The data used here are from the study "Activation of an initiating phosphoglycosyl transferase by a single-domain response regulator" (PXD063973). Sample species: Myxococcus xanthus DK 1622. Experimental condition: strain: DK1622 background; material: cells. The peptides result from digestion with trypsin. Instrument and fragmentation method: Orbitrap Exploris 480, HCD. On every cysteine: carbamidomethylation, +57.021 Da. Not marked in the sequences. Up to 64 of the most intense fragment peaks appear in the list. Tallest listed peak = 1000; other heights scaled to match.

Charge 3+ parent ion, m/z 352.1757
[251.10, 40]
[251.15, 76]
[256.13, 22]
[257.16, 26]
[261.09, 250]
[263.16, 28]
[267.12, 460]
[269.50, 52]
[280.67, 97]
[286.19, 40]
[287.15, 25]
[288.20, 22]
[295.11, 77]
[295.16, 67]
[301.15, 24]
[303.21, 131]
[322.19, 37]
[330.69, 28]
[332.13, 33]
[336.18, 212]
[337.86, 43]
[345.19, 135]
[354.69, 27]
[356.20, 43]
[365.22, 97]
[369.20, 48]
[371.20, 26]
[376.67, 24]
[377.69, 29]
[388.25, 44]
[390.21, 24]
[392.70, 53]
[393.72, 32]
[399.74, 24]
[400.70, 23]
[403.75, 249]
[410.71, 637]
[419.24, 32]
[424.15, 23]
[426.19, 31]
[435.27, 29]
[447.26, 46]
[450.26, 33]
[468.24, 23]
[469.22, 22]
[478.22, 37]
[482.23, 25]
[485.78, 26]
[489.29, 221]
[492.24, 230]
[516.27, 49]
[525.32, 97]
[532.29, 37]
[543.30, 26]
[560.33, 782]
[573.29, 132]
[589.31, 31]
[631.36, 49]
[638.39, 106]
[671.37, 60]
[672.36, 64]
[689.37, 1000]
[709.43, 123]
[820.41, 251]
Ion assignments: y2 (303.21); y3 (489.29); y4 (560.33); y4(2+) (280.67); y5 (689.37); y5(2+) (345.19); y6 (820.41); y6(2+) (410.71); y7(2+) (492.24); y2-NH3 (286.19); y4-NH3 (543.30); y5-H2O (671.37); y5-H2O(2+) (336.18); internal-ME (261.09); internal-YM-CO (267.12); internal-YM (295.11); internal-MEA (332.13); internal-YME (424.15)
Top candidate: AYMEAWKR - firm, 99%
Mods: none
Formula: C48H71N13O12S
Explained intensity: 68%
Source protein: Vitamin B12-dependent ribonucleotide reductase (MXAN_2925, Q1D887)
Location: 686-693
Species: Myxococcus xanthus